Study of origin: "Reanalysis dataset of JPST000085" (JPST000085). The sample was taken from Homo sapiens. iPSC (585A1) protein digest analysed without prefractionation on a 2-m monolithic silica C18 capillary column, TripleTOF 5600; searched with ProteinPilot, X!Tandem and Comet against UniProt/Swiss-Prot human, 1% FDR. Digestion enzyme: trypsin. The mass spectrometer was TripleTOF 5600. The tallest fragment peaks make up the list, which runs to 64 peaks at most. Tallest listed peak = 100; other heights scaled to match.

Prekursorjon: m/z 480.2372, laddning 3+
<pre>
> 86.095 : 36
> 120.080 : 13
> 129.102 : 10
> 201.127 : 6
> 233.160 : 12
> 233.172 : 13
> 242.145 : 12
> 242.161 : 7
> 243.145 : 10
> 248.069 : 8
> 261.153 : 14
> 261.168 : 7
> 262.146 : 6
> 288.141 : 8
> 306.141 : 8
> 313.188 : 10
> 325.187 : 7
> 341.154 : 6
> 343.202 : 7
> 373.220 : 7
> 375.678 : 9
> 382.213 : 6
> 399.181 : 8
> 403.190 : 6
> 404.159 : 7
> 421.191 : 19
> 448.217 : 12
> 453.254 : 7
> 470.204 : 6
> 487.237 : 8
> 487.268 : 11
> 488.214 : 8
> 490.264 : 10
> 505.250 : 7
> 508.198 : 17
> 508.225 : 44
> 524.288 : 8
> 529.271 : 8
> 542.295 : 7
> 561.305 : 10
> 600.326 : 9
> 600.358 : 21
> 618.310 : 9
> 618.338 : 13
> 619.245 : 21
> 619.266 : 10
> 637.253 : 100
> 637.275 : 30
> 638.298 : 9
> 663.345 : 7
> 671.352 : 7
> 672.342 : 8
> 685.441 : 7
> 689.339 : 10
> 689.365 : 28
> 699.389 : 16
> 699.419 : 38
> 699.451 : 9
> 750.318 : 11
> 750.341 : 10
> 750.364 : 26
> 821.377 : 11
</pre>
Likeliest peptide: LQAFSAAIESC[+57.0215]NK
Confidence: confident
Mods: carbamidomethylation on C11; Molecular formula: C61H99N17O21S; Calculated mass: 1437.6922 Da; Error: -1.7 ppm; Explained intensity: 46%; Protein match: Peptidyl-prolyl cis-trans isomerase FKBP4 (FKBP4, Q02790); Residues: 332-344; Species: Homo sapiens; Neutral mass: 1437.690 Da
Labelled peaks:
y5: 637.253
y4: 508.225
imm L/I: 86.095
b7: 689.365
y5-H2O: 619.245
y3: 421.191
y2: 261.153
imm F: 120.080
b2: 242.145
y7: 821.377
y1-H2O: 129.102
b3: 313.188
y6: 750.341
y2-H2O: 243.145
y6 2+: 375.678
int SC[+57.0215]: 248.069
b5-H2O: 529.271
b7-NH3: 672.342
y3-NH3: 404.159
b7-H2O: 671.352